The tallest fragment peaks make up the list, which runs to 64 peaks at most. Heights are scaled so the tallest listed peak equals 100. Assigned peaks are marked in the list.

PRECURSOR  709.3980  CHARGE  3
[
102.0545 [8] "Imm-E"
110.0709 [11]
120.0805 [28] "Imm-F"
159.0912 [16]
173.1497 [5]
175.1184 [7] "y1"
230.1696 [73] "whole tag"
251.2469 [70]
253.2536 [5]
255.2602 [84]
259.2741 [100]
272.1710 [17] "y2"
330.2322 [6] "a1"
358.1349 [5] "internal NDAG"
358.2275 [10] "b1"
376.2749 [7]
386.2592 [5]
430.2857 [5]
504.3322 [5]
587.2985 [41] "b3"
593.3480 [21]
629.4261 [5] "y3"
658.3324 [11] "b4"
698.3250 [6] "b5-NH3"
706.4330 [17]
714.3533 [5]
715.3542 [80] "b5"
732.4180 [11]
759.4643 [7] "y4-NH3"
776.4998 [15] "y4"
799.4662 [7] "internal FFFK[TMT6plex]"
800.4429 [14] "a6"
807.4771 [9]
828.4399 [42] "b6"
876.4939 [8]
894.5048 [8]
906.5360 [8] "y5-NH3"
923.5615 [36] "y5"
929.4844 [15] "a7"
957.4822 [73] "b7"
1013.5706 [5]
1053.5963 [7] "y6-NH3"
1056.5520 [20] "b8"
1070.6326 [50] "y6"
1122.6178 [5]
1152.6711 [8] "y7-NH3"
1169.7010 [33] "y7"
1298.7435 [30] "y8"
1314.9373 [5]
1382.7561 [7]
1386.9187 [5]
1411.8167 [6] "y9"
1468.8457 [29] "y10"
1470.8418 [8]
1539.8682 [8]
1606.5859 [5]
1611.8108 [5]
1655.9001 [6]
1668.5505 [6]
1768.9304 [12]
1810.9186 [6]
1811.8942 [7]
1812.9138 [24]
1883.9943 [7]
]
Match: [TMT6plex]-QNDAGLEVFFFK[TMT6plex]PR
Conf.: near certain
Mods: a TMT 6/10/11-plex tag on the N-terminus and a TMT 6/10/11-plex tag on K12 | Theoretical neutral mass: 2125.1726 Da | Precursor error: -0.2 ppm | Matched intensity: 58% | Source protein: Uncharacterized protein (MGAL_10B011262, A0A8B6BQZ3) | Location: 93-106 | Protein's organism: Mytilus galloprovincialis

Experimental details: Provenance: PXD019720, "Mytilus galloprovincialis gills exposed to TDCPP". The sample analysed here came from Mytilus galloprovincialis. Recorded for this sample: run type: fraction series; material: gills; mixed conditions: control, solvent control (acetone) and TDCPP 10 µg/L at 7 and 28 days; extract: high pH reversed-phase peptide fraction; fraction: fraction 7. For digestion, trypsin was used. For these measurements the instrument was LTQ Orbitrap Elite.